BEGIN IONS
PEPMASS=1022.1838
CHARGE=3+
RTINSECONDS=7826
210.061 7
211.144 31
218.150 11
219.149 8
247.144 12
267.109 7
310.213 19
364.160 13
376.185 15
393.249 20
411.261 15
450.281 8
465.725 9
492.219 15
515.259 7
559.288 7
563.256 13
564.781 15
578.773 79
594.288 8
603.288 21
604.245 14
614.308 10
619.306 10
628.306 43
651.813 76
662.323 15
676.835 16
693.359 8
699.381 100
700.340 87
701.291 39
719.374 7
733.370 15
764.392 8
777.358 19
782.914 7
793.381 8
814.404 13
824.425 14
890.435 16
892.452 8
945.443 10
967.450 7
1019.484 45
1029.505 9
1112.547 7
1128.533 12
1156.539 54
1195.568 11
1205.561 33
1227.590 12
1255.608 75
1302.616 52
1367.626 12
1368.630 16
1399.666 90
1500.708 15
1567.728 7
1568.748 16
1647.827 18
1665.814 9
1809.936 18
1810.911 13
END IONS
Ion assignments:
ion	m/z
y2	218.150
y7	699.381
y8	814.404
y9	945.443
y11	1205.561
y11^2	603.288
y12	1302.616
y12^2	651.813
y13	1399.666
y13^2	700.340
y14	1500.708
y17	1809.936
b3	364.160
b4	492.219
b5	563.256
b6	662.323
b7	777.358
b8	890.435
b9	1019.484
b10	1156.539
b10^2	578.773
b11	1255.608
b11^2	628.306
b12^2	676.835
b13^2	733.370
b14^2	782.914
y11-18^2	594.288
b11-18^2	619.306
b15-18	1647.827
b15-18^2	824.425
internal PI	211.144
internal EH	267.109
internal VPI	310.213
internal PIVT	411.261
internal PPYMD	604.245
Best candidate: PEHQAVDIEHVPIVTPPPYMDPANAQAK - 99%
Elemental formula: C137H210N36O42S | Calculated mass: 3063.5124 Da | Matched intensity: 77% | Backbone bonds with an ion: 19 of 27 | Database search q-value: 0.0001 | Protein: LITAF domain-containing protein (CELE_T04C12.11, F5GUG4) | Residues: 2-29 | Organism: Caenorhabditis elegans | Observed mass: 3063.530 Da

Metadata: The study's record names Caenorhabditis elegans and Homo sapiens. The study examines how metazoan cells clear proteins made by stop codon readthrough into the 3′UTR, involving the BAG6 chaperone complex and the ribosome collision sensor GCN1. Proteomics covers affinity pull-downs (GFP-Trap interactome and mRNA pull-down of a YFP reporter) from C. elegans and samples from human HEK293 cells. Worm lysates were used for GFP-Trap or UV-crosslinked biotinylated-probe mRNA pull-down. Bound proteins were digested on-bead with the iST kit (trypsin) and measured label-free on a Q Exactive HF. Proteolysis was carried out with trypsin. Precursors were fragmented using HCD; instrument: Q Exactive HF.